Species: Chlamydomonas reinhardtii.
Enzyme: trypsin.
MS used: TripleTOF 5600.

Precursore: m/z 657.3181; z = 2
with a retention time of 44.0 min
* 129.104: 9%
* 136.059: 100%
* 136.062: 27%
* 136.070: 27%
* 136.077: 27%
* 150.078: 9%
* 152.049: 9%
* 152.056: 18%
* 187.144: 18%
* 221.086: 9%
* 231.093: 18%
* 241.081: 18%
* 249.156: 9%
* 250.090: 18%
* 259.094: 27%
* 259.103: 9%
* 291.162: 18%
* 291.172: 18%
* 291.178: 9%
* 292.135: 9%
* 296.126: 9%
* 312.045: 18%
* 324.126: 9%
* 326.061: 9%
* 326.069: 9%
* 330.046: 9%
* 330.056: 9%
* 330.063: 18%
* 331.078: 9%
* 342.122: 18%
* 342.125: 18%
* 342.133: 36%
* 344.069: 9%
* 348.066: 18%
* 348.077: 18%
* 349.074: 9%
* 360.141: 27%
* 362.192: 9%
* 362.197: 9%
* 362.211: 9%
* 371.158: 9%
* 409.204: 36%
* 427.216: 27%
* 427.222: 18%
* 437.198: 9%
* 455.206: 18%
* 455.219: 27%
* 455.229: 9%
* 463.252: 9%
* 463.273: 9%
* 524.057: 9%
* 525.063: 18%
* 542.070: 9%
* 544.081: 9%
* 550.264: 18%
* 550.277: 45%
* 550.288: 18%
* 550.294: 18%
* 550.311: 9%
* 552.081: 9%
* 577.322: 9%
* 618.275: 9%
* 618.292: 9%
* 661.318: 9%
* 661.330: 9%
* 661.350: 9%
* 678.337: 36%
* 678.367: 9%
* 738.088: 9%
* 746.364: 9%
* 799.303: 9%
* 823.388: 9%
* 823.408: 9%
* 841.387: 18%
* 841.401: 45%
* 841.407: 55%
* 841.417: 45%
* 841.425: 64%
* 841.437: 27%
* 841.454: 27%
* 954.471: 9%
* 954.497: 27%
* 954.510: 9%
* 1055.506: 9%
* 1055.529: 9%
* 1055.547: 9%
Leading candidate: EETLYQSTASGK
Match confidence: 0.99
Modifications: none | Calculated mass: 1312.6147 Da | Error: +5.3 ppm | Explained intensity: 26% | Protein: Fructose-bisphosphate aldolase 1, chloroplastic (ALDCHL, Q42690) | Protein positions: 98-109 | Observed mass: 1312.622 Da
Labelled peaks: y1-H2O at 129.104; immonium Y at 136.077; a2 at 231.093; b2-H2O at 241.081; b2 at 259.094; y3 at 291.162; b3-H2O at 342.133; b3 at 360.141; y4 at 362.197; b4-H2O at 455.219; y5 at 463.252; y6 at 550.288; b5-H2O at 618.275; y7-NH3 at 661.318; y7 at 678.337; y8-H2O at 823.388; y8 at 841.407; y9 at 954.497; y10 at 1055.529